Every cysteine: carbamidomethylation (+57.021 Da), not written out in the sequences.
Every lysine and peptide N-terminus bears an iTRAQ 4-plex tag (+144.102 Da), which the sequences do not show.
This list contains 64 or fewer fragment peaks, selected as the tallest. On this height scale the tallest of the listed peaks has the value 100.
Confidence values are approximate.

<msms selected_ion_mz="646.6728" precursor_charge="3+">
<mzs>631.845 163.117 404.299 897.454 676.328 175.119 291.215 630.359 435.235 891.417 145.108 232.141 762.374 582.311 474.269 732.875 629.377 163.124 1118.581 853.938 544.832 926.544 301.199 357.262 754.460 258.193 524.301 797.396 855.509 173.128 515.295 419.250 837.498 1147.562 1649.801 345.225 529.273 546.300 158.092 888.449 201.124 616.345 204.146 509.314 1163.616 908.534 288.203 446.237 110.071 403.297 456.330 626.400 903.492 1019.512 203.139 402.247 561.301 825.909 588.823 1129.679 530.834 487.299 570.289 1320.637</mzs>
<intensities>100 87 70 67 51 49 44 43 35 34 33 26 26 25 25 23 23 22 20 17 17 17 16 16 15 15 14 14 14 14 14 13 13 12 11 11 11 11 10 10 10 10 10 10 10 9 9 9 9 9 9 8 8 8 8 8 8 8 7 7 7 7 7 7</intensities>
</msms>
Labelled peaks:
175.119: y1 +R
288.203: y2 +L
402.247: y3 +N
546.300: y5 +SG
762.374: y7 +DT
891.417: y8 +E
1163.616: y9 +K
582.311: y9++
631.845: y10++ +V
732.875: y12++ +SD
797.396: y13++ +E
853.938: y14++ +L
232.141: b1 +S
345.225: b2 +L
474.269: b3 +E
561.301: b4 +S
676.328: b5 +D
524.301: b7++ +VK
588.823: b8++ +E
825.909: b13++
158.092: y1-NH3
529.273: y5-NH3
515.295: b7-H2O++
204.146: a1
487.299: int DVK
616.345: int DVKE
145.108: tag ion
Best match: SLESDVKEDTSGNLR
Conf.: near certain, 99%
Molecular formula: C74[13C]6H136N22[15N]2O31; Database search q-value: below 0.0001; Protein match: Annexin A13 (Anxa13, Q99JG3); Protein positions: 136-150; Measured neutral mass: 1936.997 Da; Order taken from the database: D9-T10, S11-G12

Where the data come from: This one is from Mus musculus. Sample conditions: material: sperm; itraq mix: Cmtm4 knockout and wild type. The proteins had been digested by trypsin. The instrument was Q Exactive.